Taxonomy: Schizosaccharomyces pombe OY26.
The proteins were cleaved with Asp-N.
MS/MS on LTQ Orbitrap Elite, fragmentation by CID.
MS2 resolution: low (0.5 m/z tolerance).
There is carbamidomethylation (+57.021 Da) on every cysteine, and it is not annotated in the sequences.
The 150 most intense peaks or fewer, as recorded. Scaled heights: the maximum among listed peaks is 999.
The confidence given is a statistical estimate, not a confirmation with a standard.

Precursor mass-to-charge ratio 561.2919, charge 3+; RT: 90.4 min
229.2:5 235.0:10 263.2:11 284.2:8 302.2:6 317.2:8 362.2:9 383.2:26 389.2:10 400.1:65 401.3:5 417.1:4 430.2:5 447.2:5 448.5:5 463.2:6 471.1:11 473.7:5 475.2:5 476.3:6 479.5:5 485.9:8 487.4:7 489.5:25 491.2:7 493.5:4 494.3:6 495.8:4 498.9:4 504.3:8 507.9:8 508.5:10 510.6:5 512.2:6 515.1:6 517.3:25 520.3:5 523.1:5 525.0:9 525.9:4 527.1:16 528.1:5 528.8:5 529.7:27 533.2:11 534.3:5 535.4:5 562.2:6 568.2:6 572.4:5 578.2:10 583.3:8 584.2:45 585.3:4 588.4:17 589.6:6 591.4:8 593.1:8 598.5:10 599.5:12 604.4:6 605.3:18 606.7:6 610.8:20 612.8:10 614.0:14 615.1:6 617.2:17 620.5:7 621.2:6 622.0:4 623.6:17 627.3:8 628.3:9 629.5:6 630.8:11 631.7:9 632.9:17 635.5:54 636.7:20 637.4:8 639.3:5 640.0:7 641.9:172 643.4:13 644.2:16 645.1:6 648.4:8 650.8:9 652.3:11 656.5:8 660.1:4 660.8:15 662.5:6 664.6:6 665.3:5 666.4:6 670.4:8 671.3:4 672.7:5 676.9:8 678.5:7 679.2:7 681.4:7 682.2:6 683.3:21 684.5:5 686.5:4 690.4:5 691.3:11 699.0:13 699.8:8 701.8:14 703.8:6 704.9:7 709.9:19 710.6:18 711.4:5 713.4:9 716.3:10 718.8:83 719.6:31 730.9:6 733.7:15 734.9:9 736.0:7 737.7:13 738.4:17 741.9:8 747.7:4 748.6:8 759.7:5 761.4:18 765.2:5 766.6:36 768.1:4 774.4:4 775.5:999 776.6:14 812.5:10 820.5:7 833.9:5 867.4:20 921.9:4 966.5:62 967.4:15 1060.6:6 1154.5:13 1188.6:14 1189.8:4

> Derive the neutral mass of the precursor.
In daltons, 1680.854, from (m/z − 1.00728) × 3.

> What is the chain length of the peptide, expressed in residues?
Peptide length = 15 residues.

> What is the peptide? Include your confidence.
DFVKFTEVKGMPGLN (high)

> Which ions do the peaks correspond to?
m/z 400.1: y4
m/z 966.5: b8
m/z 641.9: b11^2
m/z 718.8: b13^2
m/z 775.5: b14^2
m/z 383.2: y4-NH3
m/z 766.6: b14-H2O^2
m/z 967.4: b8 isotope